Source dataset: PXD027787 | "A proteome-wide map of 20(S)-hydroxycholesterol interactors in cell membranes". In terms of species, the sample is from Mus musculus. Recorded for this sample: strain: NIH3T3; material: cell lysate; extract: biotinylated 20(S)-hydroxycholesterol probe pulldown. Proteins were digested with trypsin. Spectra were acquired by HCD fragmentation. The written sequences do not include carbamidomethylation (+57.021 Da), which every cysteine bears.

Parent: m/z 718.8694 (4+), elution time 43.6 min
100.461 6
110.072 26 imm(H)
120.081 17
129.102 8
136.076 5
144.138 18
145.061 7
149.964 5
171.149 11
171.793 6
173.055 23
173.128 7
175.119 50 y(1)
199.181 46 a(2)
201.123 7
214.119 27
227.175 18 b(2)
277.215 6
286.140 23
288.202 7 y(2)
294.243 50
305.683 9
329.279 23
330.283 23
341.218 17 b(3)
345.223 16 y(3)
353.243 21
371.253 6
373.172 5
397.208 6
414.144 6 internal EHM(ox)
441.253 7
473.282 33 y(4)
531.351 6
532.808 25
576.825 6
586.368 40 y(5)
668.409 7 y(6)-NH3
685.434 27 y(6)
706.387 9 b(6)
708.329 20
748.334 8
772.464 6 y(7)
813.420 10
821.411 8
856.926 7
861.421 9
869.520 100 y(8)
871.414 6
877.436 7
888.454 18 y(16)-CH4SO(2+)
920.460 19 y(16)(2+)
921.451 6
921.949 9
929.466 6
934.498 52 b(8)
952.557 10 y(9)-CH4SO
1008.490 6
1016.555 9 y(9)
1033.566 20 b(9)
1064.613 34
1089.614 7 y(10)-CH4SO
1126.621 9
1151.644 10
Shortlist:
- LLNLHDLDVSDNQLEHM(ox)PSVIQGLR, probability 99%
Backbone bonds with an ion: 14 of 24
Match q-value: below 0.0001
Source protein: Vasorin (Vasn, Q9CZT5)
Residues: 216-240
Observed mass: 2871.448 Da
Residues the ladder does not order: L4-D6, L7-D8, S10-H16